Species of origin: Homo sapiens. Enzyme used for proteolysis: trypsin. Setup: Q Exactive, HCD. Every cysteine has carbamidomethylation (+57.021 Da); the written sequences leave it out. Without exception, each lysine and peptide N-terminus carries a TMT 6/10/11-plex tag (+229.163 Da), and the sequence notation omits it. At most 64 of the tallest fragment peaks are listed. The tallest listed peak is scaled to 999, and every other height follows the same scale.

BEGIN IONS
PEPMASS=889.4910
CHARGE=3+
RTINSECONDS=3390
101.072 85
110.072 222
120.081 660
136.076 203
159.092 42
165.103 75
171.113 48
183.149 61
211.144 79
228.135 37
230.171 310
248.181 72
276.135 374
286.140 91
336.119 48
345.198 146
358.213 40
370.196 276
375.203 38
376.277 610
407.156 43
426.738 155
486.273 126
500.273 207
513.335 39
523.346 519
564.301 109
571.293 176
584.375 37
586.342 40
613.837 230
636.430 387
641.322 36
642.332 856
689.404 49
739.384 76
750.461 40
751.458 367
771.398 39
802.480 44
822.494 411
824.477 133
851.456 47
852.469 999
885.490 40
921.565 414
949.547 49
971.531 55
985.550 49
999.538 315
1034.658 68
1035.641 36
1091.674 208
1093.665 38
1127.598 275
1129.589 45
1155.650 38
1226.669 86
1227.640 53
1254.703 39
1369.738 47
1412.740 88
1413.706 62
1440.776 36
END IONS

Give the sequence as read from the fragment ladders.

Precursor m/z = 889.4910, charge = 3+, neutral mass = 2665.451 Da.

From a start of water plus a proton (19.018), the y ions read from the C-terminal end:
y1 376.277: +357.259 = K(+229.16)
y2 523.346: +147.069 = F
y3 636.430: +113.084 = L/I
y4 751.458: +115.028 = D
y5 822.494: +71.036 = A
y6 921.565: +99.071 = V
y8 1091.674: +170.109 = possibly A + V, or G + L/I
MH+ minus the last y ion: 1574.78 = a stretch that the mass alone does not identify

b series from the N-terminal end, starting value H+ (1.007):
b1 345.198: +344.191 = D with the terminal +229.16
b3 571.293: +226.095 = possibly E + P
b4 642.332: +71.039 = A
b5 739.384: +97.052 = P
b6 852.469: +113.085 = L/I
b7 999.538: +147.069 = F
b8 1127.598: +128.060 = Q
b9 1226.669: +99.071 = V
b? 1412.740: +186.071 = possibly W, or A + D, or E + G

Between the cleavages of b 1412.740 and y 1091.674, by the precursor mass: 163.05 = Y

That gives D[226.095]APLFQV[186.071]Y[170.109]VADLFK; these steps do not settle the rest. L stands for leucine or isoleucine, which have the same mass.

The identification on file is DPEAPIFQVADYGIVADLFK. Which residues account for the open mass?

226.095 Da is PE, whose residues add up to 226.095.
186.071 Da is AD, whose residues add up to 186.064.
170.109 Da is GI, whose residues add up to 170.106.
The whole peptide comes to 2665.441 Da, against 2665.451 measured.

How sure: very strong, 99%
Fragment assignments:
ion	m/z
imm. Q	101.072
imm. F	120.081
imm. Y	136.076
internal VA	171.113
internal PI-CO	183.149
internal PI	211.144
internal QV	228.135
whole tag	230.171
internal FQ	276.135
internal VAD	286.140
internal DYG	336.119
b1	345.198
internal PIF	358.213
internal FQV	375.203
y1	376.277
internal ADYG	407.156
internal PIFQ	486.273
y2	523.346
b3	571.293
y3	636.430
b4	642.332
b5	739.384
y4	751.458
y5	822.494
a6	824.477
b6	852.469
y6	921.565
b7	999.538
y8	1091.674
b8	1127.598
b9	1226.669
b11	1412.740